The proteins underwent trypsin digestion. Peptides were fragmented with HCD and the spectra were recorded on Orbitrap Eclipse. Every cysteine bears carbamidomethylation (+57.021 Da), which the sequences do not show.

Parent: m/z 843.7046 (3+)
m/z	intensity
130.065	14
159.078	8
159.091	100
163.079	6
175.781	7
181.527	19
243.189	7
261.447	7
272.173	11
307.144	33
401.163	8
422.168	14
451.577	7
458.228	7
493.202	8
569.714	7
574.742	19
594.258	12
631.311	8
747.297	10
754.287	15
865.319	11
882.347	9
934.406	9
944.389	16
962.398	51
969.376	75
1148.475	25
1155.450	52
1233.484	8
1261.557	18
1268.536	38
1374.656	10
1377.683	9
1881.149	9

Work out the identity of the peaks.
307.144 y2 +CK | 422.168 y3 +D | 493.202 y4 +A | 594.258 y5 +T | 754.287 y6 +C | 882.347 y7 +Q | 969.376 y8 +S | 1155.450 y9 +W | 1268.536 y10 +L | 962.398 b9 | 1148.475 b10 +W | 1261.557 b11 +L | 1374.656 b12 +L | 865.319 y7-NH3 | 569.714 y9-NH3^2 | 944.389 b9-H2O | 934.406 a9 | 159.091 imm(W)

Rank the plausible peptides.
CPIDGGFSQWLLWSQCTADCK
P(correct): 0.99

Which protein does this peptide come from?
Female cement gland secreted 2 (A0A649ZU97), residues 811 to 831; it is shared, with other genes numbering 1.

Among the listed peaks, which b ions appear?
b9, b10, b11 and b12.

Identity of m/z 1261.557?
The signal at m/z 1261.557 corresponds to b11, namely the first 11 residues (CPIDGGFSQWL), charge 1+.